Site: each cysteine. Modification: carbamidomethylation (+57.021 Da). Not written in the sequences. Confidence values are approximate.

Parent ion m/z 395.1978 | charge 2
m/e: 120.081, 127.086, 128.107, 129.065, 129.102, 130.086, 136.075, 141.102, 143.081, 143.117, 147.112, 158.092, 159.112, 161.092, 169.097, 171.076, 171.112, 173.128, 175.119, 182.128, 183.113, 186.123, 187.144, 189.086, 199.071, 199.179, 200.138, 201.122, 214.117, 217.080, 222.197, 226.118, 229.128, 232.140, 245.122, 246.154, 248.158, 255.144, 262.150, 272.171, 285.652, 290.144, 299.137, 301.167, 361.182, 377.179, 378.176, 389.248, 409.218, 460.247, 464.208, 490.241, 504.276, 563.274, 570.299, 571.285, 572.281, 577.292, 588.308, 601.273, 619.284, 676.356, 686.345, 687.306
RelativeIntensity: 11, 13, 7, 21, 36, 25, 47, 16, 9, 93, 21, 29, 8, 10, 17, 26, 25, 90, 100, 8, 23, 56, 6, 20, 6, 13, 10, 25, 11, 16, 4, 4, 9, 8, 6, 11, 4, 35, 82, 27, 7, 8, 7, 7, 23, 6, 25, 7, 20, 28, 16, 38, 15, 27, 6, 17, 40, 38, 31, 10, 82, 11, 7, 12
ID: AVESMPR
Est. probability: 90%
Theoretical neutral mass: 788.3851 Da
Precursor mass error: -5.1 ppm
Cleavages seen: 4 of 6
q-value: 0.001
From protein: E3 ubiquitin-protein ligase HECTD1 (Hectd1, Q69ZR2)
Location: 848-854
Neutral mass: 788.381 Da
What each peak is: {"a2": 143.117, "y1-NH3": 158.092, "b2": 171.112, "y1": 175.119, "y2-NH3": 255.144, "y2": 272.171, "y4": 490.241, "y5-H2O": 601.273, "y5": 619.284}

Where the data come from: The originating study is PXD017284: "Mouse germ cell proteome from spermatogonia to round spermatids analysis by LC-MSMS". The sample is from Mus musculus. Sample details: material: male germ cells; fraction: fraction 1. The proteins were cleaved with trypsin. Spectra were acquired by HCD fragmentation; the instrument was Q Exactive HF.